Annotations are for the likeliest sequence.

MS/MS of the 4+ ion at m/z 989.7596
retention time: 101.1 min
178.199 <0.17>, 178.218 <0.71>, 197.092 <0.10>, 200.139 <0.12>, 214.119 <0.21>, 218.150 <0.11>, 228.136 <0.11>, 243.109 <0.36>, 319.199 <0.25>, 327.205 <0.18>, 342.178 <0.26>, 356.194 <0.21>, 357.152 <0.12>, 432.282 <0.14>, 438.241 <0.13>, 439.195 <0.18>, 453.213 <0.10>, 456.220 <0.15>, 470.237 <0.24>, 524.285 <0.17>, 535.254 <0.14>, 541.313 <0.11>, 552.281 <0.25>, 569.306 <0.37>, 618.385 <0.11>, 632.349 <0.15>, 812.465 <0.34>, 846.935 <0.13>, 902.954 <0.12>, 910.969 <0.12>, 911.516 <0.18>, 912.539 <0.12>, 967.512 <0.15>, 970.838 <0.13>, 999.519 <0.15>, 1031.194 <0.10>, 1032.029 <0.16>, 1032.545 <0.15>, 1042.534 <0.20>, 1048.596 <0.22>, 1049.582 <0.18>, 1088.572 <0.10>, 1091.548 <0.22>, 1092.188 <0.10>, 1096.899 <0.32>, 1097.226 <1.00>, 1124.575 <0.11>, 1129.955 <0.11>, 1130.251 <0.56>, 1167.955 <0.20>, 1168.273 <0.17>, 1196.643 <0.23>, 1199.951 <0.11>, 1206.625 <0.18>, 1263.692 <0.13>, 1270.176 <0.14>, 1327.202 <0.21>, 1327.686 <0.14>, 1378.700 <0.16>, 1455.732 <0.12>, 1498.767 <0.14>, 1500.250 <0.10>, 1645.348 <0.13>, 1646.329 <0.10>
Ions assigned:
218.150 → y2
319.199 → y3
432.282 → y4
618.385 → y6
812.465 → y8
1048.596 → y10
1263.692 → y12
632.349 → y12^2
1378.700 → y13
846.935 → y16^2
910.969 → y17^2
967.512 → y18^2
1032.029 → y19^2
1088.572 → y20^2
1498.767 → y28^2
999.519 → y28^3
1042.534 → y29^3
1096.899 → y30^3
214.119 → b2
342.178 → b3
456.220 → b4
569.306 → b5
200.139 → y2-H2O
197.092 → b2-NH3
439.195 → b4-NH3
552.281 → b5-NH3
541.313 → a5
327.205 → int NLV
356.194 → int QNL
357.152 → int NQN
470.237 → int NQNL
1097.226 → y30^3 iso1
Putative peptide: VNQNLVYESGSLNFSKLEIQSQVDSQHVGHSVLTAK (99%)
Mods: none; Calculated monoisotopic mass: 3955.0076 Da; Explained intensity: 53%; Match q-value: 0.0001; Order not shown by the fragments: V1-N2, S9-K16, S21-V23, S25-Q26, H27-V28, G29-H30, S31-V32, A35-K36

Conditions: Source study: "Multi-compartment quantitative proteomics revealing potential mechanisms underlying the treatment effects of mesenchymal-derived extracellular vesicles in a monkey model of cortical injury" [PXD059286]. The sample was prepared from Macaca mulatta. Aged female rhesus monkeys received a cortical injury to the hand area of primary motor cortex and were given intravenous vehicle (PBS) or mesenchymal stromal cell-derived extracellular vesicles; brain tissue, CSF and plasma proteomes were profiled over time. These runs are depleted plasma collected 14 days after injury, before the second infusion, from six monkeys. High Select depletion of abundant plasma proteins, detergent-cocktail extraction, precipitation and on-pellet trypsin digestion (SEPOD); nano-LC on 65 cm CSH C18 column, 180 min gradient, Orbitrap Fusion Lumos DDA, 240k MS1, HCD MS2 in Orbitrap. Recorded for this sample: material: depleted plasma; health: cortical injury of primary motor cortex; time: 14 days after injury (before second infusion). The digest was prepared with trypsin. MS2 spectra: HCD, acquired on Orbitrap Fusion Lumos.